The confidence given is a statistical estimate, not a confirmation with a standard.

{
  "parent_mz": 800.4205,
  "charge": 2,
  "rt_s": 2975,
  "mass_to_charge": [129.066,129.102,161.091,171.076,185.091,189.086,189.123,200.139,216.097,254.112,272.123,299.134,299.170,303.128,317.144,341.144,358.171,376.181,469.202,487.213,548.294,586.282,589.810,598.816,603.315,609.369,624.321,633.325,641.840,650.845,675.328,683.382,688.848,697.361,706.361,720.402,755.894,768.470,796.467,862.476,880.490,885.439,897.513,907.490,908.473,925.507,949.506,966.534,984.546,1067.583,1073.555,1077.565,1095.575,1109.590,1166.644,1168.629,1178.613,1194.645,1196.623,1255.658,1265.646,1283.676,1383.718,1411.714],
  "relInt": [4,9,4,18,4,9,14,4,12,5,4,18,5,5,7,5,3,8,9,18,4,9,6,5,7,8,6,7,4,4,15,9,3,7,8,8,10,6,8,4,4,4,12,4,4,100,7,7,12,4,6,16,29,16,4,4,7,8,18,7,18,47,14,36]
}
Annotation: 189.123 y2, 675.328 y7, 1073.555 y10, 189.086 b2, 317.144 b3, 683.382 b6, 796.467 b7, 925.507 b8, 1109.590 b10, 1196.623 b11, 598.816 b11²⁺, 1411.714 b13, 706.361 b13²⁺, 755.894 b14²⁺, 299.170 y3-H2O, 1168.629 y11-H2O, 171.076 b2-H2O, 299.134 b3-H2O, 907.490 b8-H2O, 908.473 b8-NH3, 1178.613 b11-H2O, 589.810 b11-H2O²⁺, 1265.646 b12-H2O, 633.325 b12-H2O²⁺, 697.361 b13-H2O²⁺, 161.091 a2, 768.470 a7, 897.513 a8, 1383.718 a13, 185.091 internal PS, 216.097 internal SQ, 254.112 internal PSS-H2O, 272.123 internal PSS, 303.128 internal SSQ, 487.213 internal PSSSQ, 586.282 internal PSSSQV, 609.369 internal PIRIE
Top candidate: STQPIRIEPSSSQVA
Confidence: 0.99
Could also be: -
Mods: none
Elemental formula: C67H114N20O25
Monoisotopic mass: 1598.8264 Da
Precursor error: +0.0 ppm
Intensity explained: 66%
Bond coverage: 10 of 14
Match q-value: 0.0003
Species: Homo sapiens
Neutral mass: 1598.826 Da

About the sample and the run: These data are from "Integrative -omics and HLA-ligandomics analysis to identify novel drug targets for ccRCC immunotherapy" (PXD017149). Sample from Homo sapiens. Recorded for this sample: material: tumor tissue; clinical group: clear cell renal cell carcinoma; extract: HLA class II peptides (Tü39 and L243 immunoprecipitation). Protease: none. The measurements used LTQ Orbitrap as the mass spectrometer and HCD for fragmentation.